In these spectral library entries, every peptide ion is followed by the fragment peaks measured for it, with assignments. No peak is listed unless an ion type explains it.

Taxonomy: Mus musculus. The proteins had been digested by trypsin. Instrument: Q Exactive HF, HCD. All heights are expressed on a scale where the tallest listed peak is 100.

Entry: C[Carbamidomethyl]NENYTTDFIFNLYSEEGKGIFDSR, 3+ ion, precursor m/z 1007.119
226.082   8 = int(NE-H2O)
228.134   7 = int(NL)
233.166   6 = int(FI-CO)
244.093   11 = int(NE)
258.053   21 = b2-NH3
261.159   6 = int(FI)
262.119   7 = int(FN)
262.151   100 = y2
275.081   48 = b2
364.149   9 = int(TDF)
375.204   6 = int(IFN)
377.178   12 = y3
387.097   15 = b3-NH3
404.124   41 = b3
465.198   6 = int(TTDF)
500.155   6 = b4-H2O
501.140   18 = b4-NH3
518.166   19 = b4
524.247   20 = y4
612.795   6 = y11++
637.328   6 = y5
664.203   20 = b5-NH3
681.225   14 = b5
694.351   41 = y6
765.247   6 = b6-NH3
807.890   8 = y14++
822.443   7 = y7
879.465   26 = y8
881.428   22 = y15++
937.965   9 = y16++
1011.508   15 = y17++
1069.012   10 = y18++
1119.545   22 = y19++
1137.552   14 = y10
1161.552   6 = y20-NH3++
1224.587   60 = y11
1243.084   6 = y21-NH3++
1251.593   15 = y21++
1364.623   7 = y23-NH3++
1387.645   53 = y12
1500.727   25 = y13
1614.779   31 = y14
1761.840   39 = y15
1874.918   7 = y16
Match confidence: 99%

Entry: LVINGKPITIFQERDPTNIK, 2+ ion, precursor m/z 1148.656
185.165   9 = a2
186.123   7 = int(GK)
213.159   13 = b2
228.134   5 = int(IN)
285.155   6 = int(ING)
300.167   15 = int(NGK)
326.243   5 = b3
327.201   3 = int(VIN)
374.240   6 = y3
384.225   5 = int(VING)
440.283   6 = b4
480.282   4 = b5-NH3
497.308   8 = b5
572.339   40 = y5
607.395   3 = b6-H2O
608.379   8 = b6-NH3
625.399   7 = b6
835.543   4 = b8
843.464   6 = y7
900.505   3 = y15++
929.001   4 = y16++
1019.061   3 = b18++
1075.595   4 = b19++
1100.563   7 = y9
1139.642   4 = precursor-H2O++
1247.631   12 = y10
1360.712   5 = y11
1461.764   9 = y12
1462.766   9 = y12 isotope
1653.880   4 = y14-H2O
1654.881   7 = y14-NH3
1671.902   100 = y14
1724.984   24 = b15
1971.041   4 = y17
Match confidence: 99%

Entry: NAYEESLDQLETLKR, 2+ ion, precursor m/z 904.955
136.076   76 = imm Y
158.092   41 = a2
175.119   36 = y1
186.087   47 = b2
207.114   5 = int(AY-CO)
235.107   4 = int(AY)
259.093   6 = int(EE)
265.119   10 = int(YE-CO)
293.113   36 = int(YE)
303.214   16 = y2
321.155   4 = a3
331.139   5 = b3-H2O
332.124   10 = b3-NH3
349.151   76 = b3
364.152   4 = int(AYE)
416.294   12 = y3
422.155   16 = int(YEE)
461.166   5 = b4-NH3
478.192   18 = b4
509.188   4 = int(YEES)
517.343   27 = y4
590.212   5 = b5-NH3
601.838   6 = y10++
607.238   13 = b5
646.389   31 = y5
666.364   6 = y11++
676.258   5 = b6-H2O
694.274   6 = b6
721.876   5 = y12-H2O++
730.879   7 = y12++
759.472   28 = y6
812.414   29 = y13++
847.930   5 = y14++
869.517   6 = y7-H2O
870.506   9 = y7-NH3
887.535   58 = y7
895.946   5 = precursor-H2O++
896.443   12 = precursor-NH3++
922.372   5 = b8
984.540   4 = y8-H2O
985.529   7 = y8-NH3
1002.558   91 = y8
1115.640   43 = y9
1184.651   5 = y10-H2O
1202.673   100 = y10
1313.716   14 = y11-H2O
1331.718   71 = y11
1442.758   15 = y12-H2O
1443.737   12 = y12-NH3
1460.760   73 = y12
1623.834   22 = y13
Match confidence: 99%

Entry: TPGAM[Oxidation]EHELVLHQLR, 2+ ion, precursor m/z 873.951
171.112   6 = a2
175.119   18 = y1
199.107   5 = b2
226.119   3 = int(PGA)
238.117   4 = b3-H2O
256.128   4 = b3
267.108   3 = int(EH)
288.202   8 = y2
299.169   4 = a4
309.156   3 = b4-H2O
327.166   6 = b4
416.261   17 = y3
474.202   3 = b5
539.244   3 = b6-CH4SO
553.319   32 = y4
572.831   5 = y9++
603.243   3 = b6
666.405   34 = y5
678.873   4 = y11-CH4SO++
710.869   6 = y11++
714.392   6 = y12-CH4SO++
722.300   3 = b7-H2O
740.300   3 = b7
742.901   30 = y13-CH4SO++
746.386   9 = y12++
765.472   22 = y6
774.900   28 = y13++
791.427   19 = y14-CH4SO++
805.350   5 = b8-CH4SO
823.428   19 = y14++
823.928   25 = y14++ isotope
841.951   100 = precursor-CH4SO++
864.942   21 = precursor-H2O++
869.346   5 = b8
878.556   30 = y7
918.427   4 = b9-CH4SO
982.431   5 = b9
1007.596   30 = y8
1017.499   7 = b10-CH4SO
1081.506   8 = b10
1144.654   34 = y9
1194.575   6 = b11
1273.705   15 = y10
1331.647   3 = b12
1356.740   9 = y11-CH4SO
1484.794   7 = y13-CH4SO
Match confidence: 99%